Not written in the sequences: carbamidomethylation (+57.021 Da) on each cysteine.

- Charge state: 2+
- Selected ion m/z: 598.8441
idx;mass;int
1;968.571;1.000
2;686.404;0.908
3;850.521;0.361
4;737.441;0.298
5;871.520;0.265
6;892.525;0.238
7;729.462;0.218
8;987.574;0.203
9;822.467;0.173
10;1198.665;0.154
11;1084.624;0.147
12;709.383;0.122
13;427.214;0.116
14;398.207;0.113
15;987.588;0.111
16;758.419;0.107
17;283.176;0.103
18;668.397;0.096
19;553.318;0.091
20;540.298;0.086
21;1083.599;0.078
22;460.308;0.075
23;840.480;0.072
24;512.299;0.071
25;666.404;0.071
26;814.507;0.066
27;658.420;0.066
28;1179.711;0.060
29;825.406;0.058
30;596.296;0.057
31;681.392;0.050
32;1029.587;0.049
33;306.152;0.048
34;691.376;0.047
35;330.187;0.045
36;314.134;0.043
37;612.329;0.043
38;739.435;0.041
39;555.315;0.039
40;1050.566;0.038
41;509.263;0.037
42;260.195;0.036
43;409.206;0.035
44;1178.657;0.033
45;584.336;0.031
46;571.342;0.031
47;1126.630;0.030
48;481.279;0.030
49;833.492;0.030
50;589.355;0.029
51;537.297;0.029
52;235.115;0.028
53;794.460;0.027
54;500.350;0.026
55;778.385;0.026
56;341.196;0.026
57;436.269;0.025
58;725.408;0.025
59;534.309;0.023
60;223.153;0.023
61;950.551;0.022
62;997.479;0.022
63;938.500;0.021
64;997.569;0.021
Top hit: LDPGKPESILK
Estimated confidence: 99%
Close rivals: none in contention
Elemental formula: C54H93N13O17
Monoisotopic mass: 1195.6812 Da
Precursor mass error: -6.3 ppm
Intensity explained: 45%
Backbone bonds with an ion: 9 of 10
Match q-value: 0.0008
Source protein: LRP chaperone MESD (Mesd, Q9ERE7)
Taxon: Mus musculus
Residues the ladder does not order: S8-I9
Fragment assignments: 260.195 y2, 283.176 internal PGK, 314.134 internal PES, 427.214 internal PESI, 436.269 y8^2+, 460.308 y4, 540.298 internal PESIL, 571.342 y5-18, 589.355 y5, 668.397 y6-18, 686.404 y6, 814.507 y7, 871.520 y8, 950.551 y9-18, 968.571 y9, 1050.566 b10, 1083.599 y10

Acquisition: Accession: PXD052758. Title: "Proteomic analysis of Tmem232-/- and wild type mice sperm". The specimen is from Mus musculus. Sample details: material: sperm from caudal epididymis; time: 8 weeks old; multiplexed genotypes: Tmem232 knockout and wild type. The digest was prepared with trypsin. The peptides were measured on timsTOF Pro. Peaks come from MaxQuant's processed lists, in which most multiply charged fragments are given as 1+.